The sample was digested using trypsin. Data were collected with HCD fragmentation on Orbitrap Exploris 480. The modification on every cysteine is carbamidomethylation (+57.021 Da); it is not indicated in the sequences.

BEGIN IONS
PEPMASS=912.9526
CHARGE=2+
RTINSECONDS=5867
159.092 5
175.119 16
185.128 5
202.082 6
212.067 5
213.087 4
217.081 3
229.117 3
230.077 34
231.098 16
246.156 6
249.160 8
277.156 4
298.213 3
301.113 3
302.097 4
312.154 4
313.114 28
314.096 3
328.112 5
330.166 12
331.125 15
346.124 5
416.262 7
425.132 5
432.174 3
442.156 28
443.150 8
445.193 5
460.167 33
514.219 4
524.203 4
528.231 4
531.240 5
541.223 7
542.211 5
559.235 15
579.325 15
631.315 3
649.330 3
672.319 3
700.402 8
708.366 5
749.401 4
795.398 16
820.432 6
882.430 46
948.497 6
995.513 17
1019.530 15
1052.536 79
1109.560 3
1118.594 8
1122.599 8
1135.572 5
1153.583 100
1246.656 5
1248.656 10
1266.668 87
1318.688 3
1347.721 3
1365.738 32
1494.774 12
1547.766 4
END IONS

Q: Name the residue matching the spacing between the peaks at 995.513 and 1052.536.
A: Gap 57.023: glycine (G), residue mass 57.021.

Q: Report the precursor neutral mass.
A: A neutral mass of 1823.891 Da follows from (m/z − 1.00728) × 2.

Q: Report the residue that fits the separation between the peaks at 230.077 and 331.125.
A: gap=101.048; residue=threonine (T); residue mass=101.048

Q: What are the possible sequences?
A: {"NDTEVLTGLSSEYGLAR": "very high"}

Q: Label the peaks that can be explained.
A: y1 = 175.119, y2 = 246.156, y4 = 416.262, y5 = 579.325, y6 = 708.366, y7 = 795.398, y8 = 882.430, y9 = 995.513, y10 = 1052.536, y11 = 1153.583, y12 = 1266.668, y13 = 1365.738, y14 = 1494.774, b2 = 230.077, b3 = 331.125, b4 = 460.167, b5 = 559.235, b6 = 672.319, y11-H2O = 1135.572, y12-H2O = 1248.656, y13-H2O = 1347.721, b2-H2O = 212.067, b3-H2O = 313.114, b3-NH3 = 314.096, b4-H2O = 442.156, b5-H2O = 541.223, b5-NH3 = 542.211, a2 = 202.082, a4 = 432.174, a5 = 531.240, internal-LA = 185.128, internal-TE-H2O = 213.087, internal-DT = 217.081, internal-EV = 229.117, internal-TE = 231.098, internal-TEV-H2O = 312.154, internal-DTE-H2O = 328.112, internal-TEV = 330.166, internal-DTE = 346.124, internal-DTEV = 445.193

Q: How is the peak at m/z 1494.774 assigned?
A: mz=1494.774; ion=y14; description=the last 14 residues (EVLTGLSSEYGLAR), charge 1+

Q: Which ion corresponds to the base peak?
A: The ion observed at m/z 1153.583 is y11. It represents the last 11 residues (TGLSSEYGLAR), charge 1+.